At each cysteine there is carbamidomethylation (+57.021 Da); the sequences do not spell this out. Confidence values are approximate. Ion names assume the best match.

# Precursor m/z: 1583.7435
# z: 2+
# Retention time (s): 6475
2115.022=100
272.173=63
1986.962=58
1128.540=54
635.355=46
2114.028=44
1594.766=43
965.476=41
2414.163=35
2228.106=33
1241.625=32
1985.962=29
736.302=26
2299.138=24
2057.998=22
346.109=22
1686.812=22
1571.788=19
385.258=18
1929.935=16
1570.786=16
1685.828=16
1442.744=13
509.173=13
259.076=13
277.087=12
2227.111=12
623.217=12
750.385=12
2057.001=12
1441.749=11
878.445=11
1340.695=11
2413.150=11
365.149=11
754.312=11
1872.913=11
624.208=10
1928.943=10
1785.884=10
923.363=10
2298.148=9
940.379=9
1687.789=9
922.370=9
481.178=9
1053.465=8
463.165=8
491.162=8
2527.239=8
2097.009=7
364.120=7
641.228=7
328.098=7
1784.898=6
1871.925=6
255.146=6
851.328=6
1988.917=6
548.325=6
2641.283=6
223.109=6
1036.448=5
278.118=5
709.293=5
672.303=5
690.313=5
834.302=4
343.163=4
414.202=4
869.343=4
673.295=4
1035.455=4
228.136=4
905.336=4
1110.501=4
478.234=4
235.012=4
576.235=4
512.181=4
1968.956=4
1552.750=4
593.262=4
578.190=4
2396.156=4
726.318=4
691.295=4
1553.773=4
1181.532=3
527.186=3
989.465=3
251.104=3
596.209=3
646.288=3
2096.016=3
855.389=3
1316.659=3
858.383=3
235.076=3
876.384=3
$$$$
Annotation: y20 M+1 at 2115.022; y2 at 272.173; y18 M+1 at 1986.962; y9 at 1128.540; y5 at 635.355; y20 at 2114.028; y8 at 965.476; y10 at 1241.625; y18 at 1985.962; b6-H2O at 736.302; y22 M+1 at 2299.138; y19 M+1 at 2057.998; b3-H2O at 346.109; y13 M+1 at 1571.788; y3 at 385.258; y17 M+1 at 1929.935; y13 at 1570.786; y14 at 1685.828; y12 M+1 at 1442.744; b4-H2O at 509.173; b2-H2O at 259.076; b2 at 277.087; y21 at 2227.111; b5-H2O at 623.217; y6 at 750.385; y19 at 2057.001; y12 at 1441.749; y7 at 878.445; y11 at 1340.695; y23 at 2413.150; int. SYN at 365.149; b6 at 754.312; y16 M+1 at 1872.913; b5-NH3 at 624.208; y17 at 1928.943; b8-NH3 at 923.363; y22 at 2298.148; b8 at 940.379; b8-H2O at 922.370; b9 at 1053.465; y20-NH3 at 2097.009; b3 at 364.120; b5 at 641.228; y15 at 1784.898; y16 at 1871.925; y2-NH3 at 255.146; b7-H2O at 851.328; y4 at 548.325; int. SY-CO at 223.109; b9-NH3 at 1036.448; int. YN at 278.118; b6-CH4SO at 690.313; int. NID at 343.163; int. NIDA at 414.202; b7 at 869.343; b9-H2O at 1035.455; int. NI at 228.136; int. SYNI at 478.234; y18-NH3 at 1968.956; y23-NH3 at 2396.156; a6 at 726.318; y13-NH3 at 1553.773; b11 at 1181.532; b4 at 527.186; b9-CH4SO at 989.465; int. SY at 251.104; y20-H2O at 2096.016; int. M(ox)S at 235.076; b8-CH4SO at 876.384
Best match: EM(ox)SYNIDALGAGGSVDETVIYSQDSYLPR (99%)
PTMs: oxidation on M2 | Bond coverage: 26 of 28 | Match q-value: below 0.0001

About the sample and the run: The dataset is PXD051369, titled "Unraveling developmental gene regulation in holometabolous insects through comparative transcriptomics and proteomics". Taxonomy: Bombyx mori. Sample conditions: material: whole animal; time: egg, freshly laid (white); stage: egg. The enzyme used for digestion was trypsin. MS instrument: Orbitrap Exploris 480 | fragmentation: HCD.